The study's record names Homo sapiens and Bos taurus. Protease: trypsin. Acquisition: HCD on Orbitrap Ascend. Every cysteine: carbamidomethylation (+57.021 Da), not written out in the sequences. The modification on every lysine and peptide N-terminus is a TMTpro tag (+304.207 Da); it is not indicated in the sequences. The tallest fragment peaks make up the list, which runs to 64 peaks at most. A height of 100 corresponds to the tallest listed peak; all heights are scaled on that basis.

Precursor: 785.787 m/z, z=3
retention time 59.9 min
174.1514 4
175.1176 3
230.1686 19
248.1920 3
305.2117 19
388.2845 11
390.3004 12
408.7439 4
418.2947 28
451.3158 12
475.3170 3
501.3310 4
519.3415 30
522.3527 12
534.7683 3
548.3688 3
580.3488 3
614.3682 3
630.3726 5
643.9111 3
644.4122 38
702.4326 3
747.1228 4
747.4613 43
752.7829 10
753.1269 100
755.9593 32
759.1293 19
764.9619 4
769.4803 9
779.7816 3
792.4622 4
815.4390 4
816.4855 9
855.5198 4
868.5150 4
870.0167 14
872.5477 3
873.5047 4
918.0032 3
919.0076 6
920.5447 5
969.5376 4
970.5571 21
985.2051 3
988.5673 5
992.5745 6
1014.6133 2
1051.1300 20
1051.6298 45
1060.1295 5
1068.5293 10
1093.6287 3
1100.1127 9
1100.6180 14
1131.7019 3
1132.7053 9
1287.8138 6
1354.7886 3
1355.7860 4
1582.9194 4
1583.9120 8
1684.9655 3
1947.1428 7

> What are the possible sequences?
ITPPAAKPGS(ph)PQAK
Confidence: high

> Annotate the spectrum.
| m/z | ion |
|---|---|
| 451.3158 | y1 |
| 522.3527 | y2 |
| 747.4613 | y4 |
| 1068.5293 | y7 |
| 534.7683 | y7++ |
| 919.0076 | y12++ |
| 969.5376 | y13++ |
| 418.2947 | b1 |
| 519.3415 | b2 |
| 855.5198 | b6 |
| 1287.8138 | b7 |
| 644.4122 | b7++ |
| 816.4855 | y5-H3PO4 |
| 408.7439 | y5-H3PO4++ |
| 873.5047 | y6-H3PO4 |
| 970.5571 | y7-H3PO4 |
| 870.0167 | y12-H3PO4++ |
| 920.5447 | y13-H3PO4++ |
| 501.3310 | b2-H2O |
| 755.9593 | b10-H3PO4++ |
| 868.5150 | b12-H3PO4++ |
| 390.3004 | a1 |
| 753.1269 | parent-H3PO4+++ |
| 779.7816 | parent-H2O+++ |
| 769.4803 | PPAAK internal |
| 305.2117 | intact tag |

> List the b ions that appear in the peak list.
b1, b2, b6 and b7.

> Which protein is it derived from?
Nuclear pore complex protein Nup214 (NUP214, P35658, Homo sapiens), residues 669 to 682.